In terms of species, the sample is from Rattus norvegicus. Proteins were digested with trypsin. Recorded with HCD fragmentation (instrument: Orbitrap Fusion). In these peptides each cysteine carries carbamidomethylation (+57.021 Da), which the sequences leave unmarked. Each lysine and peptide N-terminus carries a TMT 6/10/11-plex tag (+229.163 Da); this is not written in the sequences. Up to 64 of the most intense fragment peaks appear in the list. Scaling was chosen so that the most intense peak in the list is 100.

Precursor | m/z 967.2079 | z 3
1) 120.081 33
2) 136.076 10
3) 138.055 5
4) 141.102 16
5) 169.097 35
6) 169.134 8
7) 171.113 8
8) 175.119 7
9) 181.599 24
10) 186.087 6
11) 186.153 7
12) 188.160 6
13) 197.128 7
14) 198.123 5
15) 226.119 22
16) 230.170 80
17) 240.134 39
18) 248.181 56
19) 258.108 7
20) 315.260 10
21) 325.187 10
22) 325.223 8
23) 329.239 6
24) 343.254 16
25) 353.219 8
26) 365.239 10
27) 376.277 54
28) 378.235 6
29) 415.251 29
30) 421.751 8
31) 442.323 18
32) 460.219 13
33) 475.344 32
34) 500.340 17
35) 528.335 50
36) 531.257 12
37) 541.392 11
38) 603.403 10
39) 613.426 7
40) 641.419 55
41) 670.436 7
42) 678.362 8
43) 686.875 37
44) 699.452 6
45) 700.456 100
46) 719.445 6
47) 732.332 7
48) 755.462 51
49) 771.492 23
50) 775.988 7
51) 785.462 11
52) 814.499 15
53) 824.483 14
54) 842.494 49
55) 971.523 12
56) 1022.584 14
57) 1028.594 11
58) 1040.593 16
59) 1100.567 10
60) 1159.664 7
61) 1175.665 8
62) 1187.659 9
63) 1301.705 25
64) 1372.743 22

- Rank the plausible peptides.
  GQLINSPTFNAPAALFGEAAPQVK (99%)

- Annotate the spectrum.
  700.456,y4
230.170,whole tag
641.419,b4
376.277,y1
755.462,b5
528.335,b3
842.494,b6
240.134,int(APA)
169.097,int(AP)
120.081,imm. F
475.344,y2
415.251,b2
1301.705,b10
771.492,y5
1372.743,b11
226.119,int(PQ)
500.340,a3
1040.593,b8
141.102,int(AP-CO)
814.499,a6
824.483,b6-H2O
1022.584,b8-H2O
460.219,int(PTFN)
531.257,int(PTFNA)
1028.594,y8
325.187,int(PQV)
603.403,y3
1187.659,b9
353.219,int(PAAL)
1175.665,y9
258.108,int(GEA)
1159.664,a9
613.426,a4
186.087,int(NA)
198.123,int(PQ-CO)

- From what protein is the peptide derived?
  Coiled-coil domain containing 120 (Ccdc120, D3ZAB5), residues 5 to 28.

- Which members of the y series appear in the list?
  y1, y2, y3, y4, y5, y8 and y9.

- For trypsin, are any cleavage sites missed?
  No missed cleavages.

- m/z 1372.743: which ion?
  You are looking at b11 at m/z 1372.743, which corresponds to the first 11 residues (GQLINSPTFNA), charge 1+.